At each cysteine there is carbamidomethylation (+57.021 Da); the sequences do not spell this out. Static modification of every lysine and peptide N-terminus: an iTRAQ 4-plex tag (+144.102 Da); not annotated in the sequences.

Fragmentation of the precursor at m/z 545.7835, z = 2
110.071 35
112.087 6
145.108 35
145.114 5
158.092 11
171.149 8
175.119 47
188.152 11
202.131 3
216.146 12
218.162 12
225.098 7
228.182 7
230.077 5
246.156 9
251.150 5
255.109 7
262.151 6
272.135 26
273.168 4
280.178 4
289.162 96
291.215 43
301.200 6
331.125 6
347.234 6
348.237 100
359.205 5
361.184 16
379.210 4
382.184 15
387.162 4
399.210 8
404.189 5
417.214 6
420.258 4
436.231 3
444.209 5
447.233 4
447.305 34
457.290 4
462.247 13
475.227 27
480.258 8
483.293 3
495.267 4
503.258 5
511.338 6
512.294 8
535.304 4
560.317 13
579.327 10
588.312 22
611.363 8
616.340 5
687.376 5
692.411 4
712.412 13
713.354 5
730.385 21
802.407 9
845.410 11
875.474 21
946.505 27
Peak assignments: imm(R-NH3) at 112.087, whole tag at 145.108, y1-NH3 at 158.092, y1 at 175.119, a1 at 218.162, b1 at 246.156, y2-NH3 at 272.135, y2 at 289.162, b2 at 361.184, y3-NH3 at 387.162, y3 at 404.189, a3 at 447.233, b3 at 475.227, y4 at 503.258, a4 at 560.317, b4 at 588.312, y5 at 616.340, b5 at 687.376, y6-NH3 at 713.354, y6 at 730.385, b6 at 802.407, y7 at 845.410
Call: TDNLVN(deam)NR
Confidence in the match: secure
PTMs: deamidation on N6 | Chemical formula: C41[13C]3H75N14[15N]O17 | Protein's organism: Mus musculus | Precursor neutral mass: 1089.552 Da

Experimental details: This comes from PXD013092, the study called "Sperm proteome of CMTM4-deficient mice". Species: Mus musculus. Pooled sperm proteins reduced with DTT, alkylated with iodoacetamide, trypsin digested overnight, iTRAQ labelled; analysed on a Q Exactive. Experimental condition: material: sperm; itraq mix: Cmtm4 knockout and wild type. Proteins were subjected to digestion with trypsin. The spectra were recorded on Q Exactive.